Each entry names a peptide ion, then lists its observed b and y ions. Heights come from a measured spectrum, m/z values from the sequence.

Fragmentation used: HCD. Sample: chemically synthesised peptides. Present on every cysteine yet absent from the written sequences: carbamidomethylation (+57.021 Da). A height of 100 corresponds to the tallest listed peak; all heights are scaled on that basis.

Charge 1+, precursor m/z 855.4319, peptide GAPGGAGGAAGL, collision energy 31
129.066/1 "b2"
189.123/2 "y2"
226.119/1 "b3"
260.160/3 "y3"
283.140/21 "b4"
340.162/15 "b5"
411.199/12 "b6"
445.241/6 "y6"
468.220/29 "b7"
516.278/3 "y7"
525.242/8 "b8"
573.299/3 "y8"
596.279/20 "b9"
630.321/1 "y9"
667.316/17 "b10"
724.337/6 "b11"
727.373/100 "y10"
798.410/3 "y11"

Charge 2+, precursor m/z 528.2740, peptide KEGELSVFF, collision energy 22
166.086/67 "y1"
313.155/65 "y2"
372.200/3 "b7^2"
412.223/2 "y3"
444.209/2 "b4"
445.735/8 "b8^2"
499.255/2 "y4"
557.293/7 "b5"
612.339/1 "y5"
644.325/8 "b6"
743.393/100 "b7"
890.462/79 "b8"

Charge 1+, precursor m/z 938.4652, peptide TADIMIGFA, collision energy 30
173.092/4 "b2"
237.123/13 "y2"
288.119/100 "b3"
294.145/8 "y3"
401.203/69 "b4"
407.229/7 "y4"
532.244/49 "b5"
645.328/7 "b6"
702.349/6 "b7"
849.417/6 "b8"

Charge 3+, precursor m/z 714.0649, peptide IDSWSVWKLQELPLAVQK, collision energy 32
147.113/10 "y1"
229.118/52 "b2"
275.171/23 "y2"
316.150/19 "b3"
328.211/17 "y6^2"
374.240/19 "y3"
445.277/19 "y4"
558.361/7 "y5"
633.893/15 "y11^2"
655.414/100 "y6"
726.932/21 "y12^2"
768.498/21 "y7"
776.466/10 "y13^2"
819.983/36 "y14^2"
897.540/22 "y8"
913.022/7 "y15^2"
956.538/13 "y16^2"
1002.504/3 "b8"
1014.052/14 "y17^2"
1025.599/17 "y9"
1115.588/2 "b9"
1138.683/26 "y10"
1266.778/13 "y11"
1372.690/5 "b11"
1452.857/8 "y12"